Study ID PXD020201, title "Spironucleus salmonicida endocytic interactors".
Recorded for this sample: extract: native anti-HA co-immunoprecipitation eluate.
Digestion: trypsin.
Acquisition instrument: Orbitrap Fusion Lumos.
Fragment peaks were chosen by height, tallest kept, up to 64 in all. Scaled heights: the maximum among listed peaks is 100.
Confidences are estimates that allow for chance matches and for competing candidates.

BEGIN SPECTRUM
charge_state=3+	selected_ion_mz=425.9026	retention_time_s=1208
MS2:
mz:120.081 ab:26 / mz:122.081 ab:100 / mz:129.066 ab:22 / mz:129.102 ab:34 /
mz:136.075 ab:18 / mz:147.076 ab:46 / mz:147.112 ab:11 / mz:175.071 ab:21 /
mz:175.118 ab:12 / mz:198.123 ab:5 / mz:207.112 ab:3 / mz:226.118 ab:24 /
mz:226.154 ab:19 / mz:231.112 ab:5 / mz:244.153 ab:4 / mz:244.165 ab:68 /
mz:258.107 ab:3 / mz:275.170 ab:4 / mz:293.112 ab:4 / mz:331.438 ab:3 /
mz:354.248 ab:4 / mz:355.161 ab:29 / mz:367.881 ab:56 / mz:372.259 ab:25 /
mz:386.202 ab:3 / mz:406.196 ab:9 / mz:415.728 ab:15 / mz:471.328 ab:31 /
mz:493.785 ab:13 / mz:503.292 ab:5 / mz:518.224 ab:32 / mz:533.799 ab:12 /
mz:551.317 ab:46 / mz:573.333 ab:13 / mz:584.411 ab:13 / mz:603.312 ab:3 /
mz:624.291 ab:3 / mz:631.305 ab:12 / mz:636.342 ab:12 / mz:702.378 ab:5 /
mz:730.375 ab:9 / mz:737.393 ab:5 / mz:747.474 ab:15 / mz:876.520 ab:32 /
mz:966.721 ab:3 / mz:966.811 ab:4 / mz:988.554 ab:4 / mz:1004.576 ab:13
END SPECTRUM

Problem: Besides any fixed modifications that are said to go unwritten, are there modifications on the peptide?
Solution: No modification to report.

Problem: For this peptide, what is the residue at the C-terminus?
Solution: Lysine, written K.

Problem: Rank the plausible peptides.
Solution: SSPQEYLVKPK (0.99)

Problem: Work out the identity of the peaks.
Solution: 129.102 y1-H2O+ | 136.075 imm Y | 147.076 a2+ | 147.112 y1+ | 175.071 b2+ | 198.123 PQ-CO internal | 226.118 PQ internal | 226.154 y2-H2O+ | 244.165 y2+ | 258.107 QE internal | 293.112 EY internal | 354.248 y3-H2O+ | 355.161 PQE internal | 367.881 y9+++ | 372.259 y3+ | 406.196 EYL internal | 471.328 y4+ | 493.785 y8-H2O++ | 518.224 PQEY internal | 551.317 y9++ | 584.411 y5+ | 631.305 PQEYL internal | 730.375 PQEYLV internal | 747.474 y6+ | 876.520 y7+ | 1004.576 y8+